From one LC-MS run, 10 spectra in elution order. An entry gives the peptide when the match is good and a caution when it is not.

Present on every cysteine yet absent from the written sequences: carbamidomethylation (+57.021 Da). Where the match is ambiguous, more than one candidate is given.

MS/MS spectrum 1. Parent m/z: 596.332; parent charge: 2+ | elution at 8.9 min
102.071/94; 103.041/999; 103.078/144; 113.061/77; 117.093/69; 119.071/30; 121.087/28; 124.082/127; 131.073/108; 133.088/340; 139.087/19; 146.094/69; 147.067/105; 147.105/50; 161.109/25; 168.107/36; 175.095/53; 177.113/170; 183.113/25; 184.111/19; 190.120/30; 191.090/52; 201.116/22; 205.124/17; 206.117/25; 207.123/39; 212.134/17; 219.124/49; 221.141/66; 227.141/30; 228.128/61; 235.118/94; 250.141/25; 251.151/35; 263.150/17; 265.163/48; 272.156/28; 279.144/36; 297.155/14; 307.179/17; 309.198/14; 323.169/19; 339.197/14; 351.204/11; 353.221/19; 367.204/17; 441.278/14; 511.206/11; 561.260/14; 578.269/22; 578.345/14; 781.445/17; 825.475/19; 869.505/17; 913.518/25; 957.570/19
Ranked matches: no peptide assigned
Measured neutral mass: 1190.649 Da

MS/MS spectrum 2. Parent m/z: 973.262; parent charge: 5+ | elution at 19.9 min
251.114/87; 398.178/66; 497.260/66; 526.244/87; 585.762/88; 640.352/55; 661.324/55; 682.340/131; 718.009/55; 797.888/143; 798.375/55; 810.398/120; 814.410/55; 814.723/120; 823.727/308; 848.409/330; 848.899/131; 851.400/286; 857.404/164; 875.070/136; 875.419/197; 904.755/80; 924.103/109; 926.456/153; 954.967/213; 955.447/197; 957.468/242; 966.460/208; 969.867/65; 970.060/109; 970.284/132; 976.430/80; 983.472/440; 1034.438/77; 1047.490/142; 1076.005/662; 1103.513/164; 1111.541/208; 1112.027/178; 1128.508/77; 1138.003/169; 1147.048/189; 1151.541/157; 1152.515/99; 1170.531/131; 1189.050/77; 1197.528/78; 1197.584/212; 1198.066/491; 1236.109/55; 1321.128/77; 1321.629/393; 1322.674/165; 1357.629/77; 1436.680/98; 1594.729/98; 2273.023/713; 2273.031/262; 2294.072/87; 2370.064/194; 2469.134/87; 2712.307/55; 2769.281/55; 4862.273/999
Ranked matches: not identified
Measured neutral mass: 4861.274 Da

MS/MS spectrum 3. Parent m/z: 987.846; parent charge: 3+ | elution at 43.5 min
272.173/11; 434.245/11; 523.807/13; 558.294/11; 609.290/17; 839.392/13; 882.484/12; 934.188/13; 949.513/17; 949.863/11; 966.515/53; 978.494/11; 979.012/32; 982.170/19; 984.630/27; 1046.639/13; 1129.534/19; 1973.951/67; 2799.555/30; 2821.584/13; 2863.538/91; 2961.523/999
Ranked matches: {"[Acetyl]-M[Oxidation]RPPS[Phospho]PTRPLAFPTLDSLAAYLRPR": "about even, 50%"}
Measured neutral mass: 2960.516 Da
What each peak is:
parent 2961.523
parent-CH4SO³⁺ 966.515
parent-NH3³⁺ 982.170
b20²⁺ 1129.534
b5-H3PO4 609.290
y9²⁺ 523.807
y2 272.173

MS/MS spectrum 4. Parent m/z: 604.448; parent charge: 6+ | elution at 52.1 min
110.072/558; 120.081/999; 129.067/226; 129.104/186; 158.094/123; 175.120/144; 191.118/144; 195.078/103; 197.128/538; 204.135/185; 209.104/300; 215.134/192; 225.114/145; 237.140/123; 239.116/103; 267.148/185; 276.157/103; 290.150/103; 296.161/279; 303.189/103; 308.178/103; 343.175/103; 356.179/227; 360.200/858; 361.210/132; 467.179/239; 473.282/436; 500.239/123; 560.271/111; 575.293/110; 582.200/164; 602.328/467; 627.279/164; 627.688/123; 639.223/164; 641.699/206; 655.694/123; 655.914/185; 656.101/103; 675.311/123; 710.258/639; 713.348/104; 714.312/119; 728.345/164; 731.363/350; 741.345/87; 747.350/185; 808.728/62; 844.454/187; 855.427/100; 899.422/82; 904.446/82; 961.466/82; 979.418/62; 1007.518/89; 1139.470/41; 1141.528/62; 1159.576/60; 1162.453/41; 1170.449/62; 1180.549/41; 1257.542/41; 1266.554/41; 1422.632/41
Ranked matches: not identified
Measured neutral mass: 3620.644 Da

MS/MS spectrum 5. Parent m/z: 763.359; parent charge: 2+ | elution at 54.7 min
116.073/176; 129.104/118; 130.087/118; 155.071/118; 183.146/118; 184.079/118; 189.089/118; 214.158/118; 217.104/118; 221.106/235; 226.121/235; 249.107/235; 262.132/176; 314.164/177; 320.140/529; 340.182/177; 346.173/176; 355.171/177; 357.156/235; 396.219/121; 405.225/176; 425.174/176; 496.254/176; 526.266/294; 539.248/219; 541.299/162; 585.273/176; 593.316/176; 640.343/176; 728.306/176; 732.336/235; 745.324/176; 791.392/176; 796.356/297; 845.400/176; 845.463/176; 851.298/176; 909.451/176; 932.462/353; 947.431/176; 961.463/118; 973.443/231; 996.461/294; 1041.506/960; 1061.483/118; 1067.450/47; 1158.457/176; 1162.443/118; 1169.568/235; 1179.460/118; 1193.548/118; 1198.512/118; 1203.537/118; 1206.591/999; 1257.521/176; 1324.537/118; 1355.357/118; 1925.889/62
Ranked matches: unknown
Measured neutral mass: 1524.703 Da

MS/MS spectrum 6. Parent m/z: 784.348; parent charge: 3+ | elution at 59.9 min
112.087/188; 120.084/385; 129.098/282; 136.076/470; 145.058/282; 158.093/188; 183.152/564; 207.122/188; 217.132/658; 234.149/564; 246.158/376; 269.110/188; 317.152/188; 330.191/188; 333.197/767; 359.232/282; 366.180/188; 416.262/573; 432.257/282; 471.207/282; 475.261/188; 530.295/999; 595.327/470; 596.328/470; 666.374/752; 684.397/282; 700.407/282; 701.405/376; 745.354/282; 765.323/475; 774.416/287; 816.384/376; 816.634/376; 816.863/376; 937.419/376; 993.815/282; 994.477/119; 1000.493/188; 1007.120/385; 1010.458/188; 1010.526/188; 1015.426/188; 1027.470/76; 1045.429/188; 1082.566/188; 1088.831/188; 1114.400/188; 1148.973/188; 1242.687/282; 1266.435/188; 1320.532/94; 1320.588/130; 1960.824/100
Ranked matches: not identified
Measured neutral mass: 2350.022 Da

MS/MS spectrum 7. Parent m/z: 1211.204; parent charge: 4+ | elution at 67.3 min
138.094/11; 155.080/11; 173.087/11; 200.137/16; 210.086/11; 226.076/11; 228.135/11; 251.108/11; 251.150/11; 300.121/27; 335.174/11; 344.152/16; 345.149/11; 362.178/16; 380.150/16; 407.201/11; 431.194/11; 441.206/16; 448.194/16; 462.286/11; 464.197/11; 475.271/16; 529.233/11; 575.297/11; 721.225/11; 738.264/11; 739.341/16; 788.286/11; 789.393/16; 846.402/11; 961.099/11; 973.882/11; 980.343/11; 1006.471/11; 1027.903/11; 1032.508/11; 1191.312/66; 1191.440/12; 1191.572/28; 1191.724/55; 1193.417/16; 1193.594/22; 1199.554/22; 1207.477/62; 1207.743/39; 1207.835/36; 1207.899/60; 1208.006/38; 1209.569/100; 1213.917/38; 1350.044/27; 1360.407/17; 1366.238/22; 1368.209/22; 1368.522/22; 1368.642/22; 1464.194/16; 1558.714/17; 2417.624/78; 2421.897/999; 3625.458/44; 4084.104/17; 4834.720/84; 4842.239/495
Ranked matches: none found
Measured neutral mass: 4840.787 Da

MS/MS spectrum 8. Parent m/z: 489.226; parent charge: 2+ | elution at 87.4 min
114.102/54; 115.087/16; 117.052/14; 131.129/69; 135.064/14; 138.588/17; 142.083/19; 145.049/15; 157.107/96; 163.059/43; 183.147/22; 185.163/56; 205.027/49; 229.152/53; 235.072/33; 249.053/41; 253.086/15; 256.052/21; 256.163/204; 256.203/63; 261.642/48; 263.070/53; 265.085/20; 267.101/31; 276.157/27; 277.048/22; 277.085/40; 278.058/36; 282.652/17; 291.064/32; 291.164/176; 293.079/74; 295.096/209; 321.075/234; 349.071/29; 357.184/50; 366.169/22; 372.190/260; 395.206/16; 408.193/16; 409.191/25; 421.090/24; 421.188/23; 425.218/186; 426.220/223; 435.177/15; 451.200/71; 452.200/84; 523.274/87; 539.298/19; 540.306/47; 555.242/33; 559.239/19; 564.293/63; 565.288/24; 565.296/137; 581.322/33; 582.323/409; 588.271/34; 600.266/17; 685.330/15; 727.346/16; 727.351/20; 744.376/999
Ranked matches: no peptide assigned
Measured neutral mass: 976.437 Da

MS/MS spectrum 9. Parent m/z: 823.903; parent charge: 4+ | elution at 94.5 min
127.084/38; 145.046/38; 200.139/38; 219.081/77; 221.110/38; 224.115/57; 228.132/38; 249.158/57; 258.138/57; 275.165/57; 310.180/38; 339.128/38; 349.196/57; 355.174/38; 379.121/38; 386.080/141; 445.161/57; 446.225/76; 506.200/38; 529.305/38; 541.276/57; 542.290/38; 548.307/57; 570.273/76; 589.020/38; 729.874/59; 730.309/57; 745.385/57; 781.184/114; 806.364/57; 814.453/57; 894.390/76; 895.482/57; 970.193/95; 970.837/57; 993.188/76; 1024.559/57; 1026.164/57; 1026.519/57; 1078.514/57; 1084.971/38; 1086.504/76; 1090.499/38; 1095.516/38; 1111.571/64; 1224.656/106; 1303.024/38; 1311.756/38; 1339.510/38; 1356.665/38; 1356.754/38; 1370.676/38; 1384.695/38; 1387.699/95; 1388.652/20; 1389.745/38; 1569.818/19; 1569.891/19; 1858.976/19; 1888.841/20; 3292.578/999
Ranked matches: unassigned
Measured neutral mass: 3291.583 Da

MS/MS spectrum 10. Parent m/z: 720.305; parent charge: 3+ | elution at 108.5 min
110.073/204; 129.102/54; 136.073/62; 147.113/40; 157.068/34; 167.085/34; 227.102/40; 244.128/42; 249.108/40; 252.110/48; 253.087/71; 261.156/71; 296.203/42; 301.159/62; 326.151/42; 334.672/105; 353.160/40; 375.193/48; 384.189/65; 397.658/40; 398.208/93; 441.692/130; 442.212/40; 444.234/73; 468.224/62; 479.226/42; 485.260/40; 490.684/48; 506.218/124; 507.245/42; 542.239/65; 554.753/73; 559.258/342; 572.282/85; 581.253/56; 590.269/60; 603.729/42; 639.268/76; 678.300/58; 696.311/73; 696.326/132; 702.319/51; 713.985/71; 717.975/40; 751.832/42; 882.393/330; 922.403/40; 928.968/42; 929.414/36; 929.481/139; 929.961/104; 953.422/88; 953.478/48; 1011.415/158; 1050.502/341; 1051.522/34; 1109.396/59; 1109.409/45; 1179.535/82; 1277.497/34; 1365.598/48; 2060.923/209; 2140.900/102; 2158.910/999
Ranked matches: {"RAFS[Phospho]DHADEPAYFSSHNK": "almost certain, 99%"}
Modifications: phosphorylation on S4; Chemical formula: C91H128N27O33P; Intensity explained: 52%; Measured neutral mass: 2157.893 Da
What each peak is:
b5-H3PO4 559.258
y9 1050.502
b8-H3PO4 882.393
immonium H 110.073
b9-H3PO4 1011.415
b6-H3PO4 696.326
b8-H3PO4²⁺ 441.692
b9-H3PO4²⁺ 506.218
y3 398.208
y5 572.282
y10 1179.535
y11-NH3²⁺ 639.268
b4-H3PO4 444.234
b10-H3PO4²⁺ 554.753
y2 261.156
b7-H3PO4²⁺ 384.189
immonium Y 136.073
y4-NH3 468.224
y10²⁺ 590.269
y1-H2O 129.102
y6-NH3 702.319
int(HN) 252.110
b8²⁺ 490.684
y12 1365.598
b9 1109.409
y2-NH3 244.128
int(PAYF) 479.226
b10²⁺ 603.729
y13²⁺ 751.832
int(EP) 227.102
y1 147.113
b6²⁺ 397.658
b11 1277.497

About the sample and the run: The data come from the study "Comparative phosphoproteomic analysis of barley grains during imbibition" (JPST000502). Conditions of this sample: organism: Hordeum vulgare; strain: Golden Promise; material: embryo; extract: phosphopeptide enrichment (HAMMOC, titania). Enzyme used for proteolysis: trypsin. These spectra were measured on TripleTOF 5600.